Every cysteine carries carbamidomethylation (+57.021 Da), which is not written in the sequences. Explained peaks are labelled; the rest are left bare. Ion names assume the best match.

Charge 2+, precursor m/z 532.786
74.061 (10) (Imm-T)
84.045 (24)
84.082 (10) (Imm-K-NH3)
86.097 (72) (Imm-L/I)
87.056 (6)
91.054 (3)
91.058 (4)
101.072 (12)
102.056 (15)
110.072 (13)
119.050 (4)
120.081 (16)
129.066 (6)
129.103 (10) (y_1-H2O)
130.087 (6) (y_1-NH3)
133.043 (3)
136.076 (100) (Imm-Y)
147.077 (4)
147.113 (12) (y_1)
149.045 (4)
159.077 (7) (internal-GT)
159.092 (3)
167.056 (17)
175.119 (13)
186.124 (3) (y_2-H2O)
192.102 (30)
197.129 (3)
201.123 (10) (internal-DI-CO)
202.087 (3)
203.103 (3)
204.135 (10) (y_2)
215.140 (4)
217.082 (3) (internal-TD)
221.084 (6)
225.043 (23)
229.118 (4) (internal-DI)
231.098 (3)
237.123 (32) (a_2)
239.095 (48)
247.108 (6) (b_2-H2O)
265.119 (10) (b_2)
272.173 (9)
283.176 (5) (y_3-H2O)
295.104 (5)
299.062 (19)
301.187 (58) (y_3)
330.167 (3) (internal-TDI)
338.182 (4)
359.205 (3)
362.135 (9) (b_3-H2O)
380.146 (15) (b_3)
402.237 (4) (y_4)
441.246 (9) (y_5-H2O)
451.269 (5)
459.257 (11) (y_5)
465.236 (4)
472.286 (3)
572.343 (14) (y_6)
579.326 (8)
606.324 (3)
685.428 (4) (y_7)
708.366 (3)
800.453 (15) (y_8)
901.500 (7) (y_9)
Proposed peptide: YTDIIGTPGK
Conf.: near certain
Alternatives: none in contention
Chemical formula: C48H77N11O16 | Monoisotopic mass: 1063.5550 Da | Backbone bonds with an ion: 9 of 9 | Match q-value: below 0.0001 | Neutral mass: 1063.557 Da | Residues whose order the peaks leave open: none

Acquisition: The digesting enzyme was trypsin. Peptide fragmentation: HCD.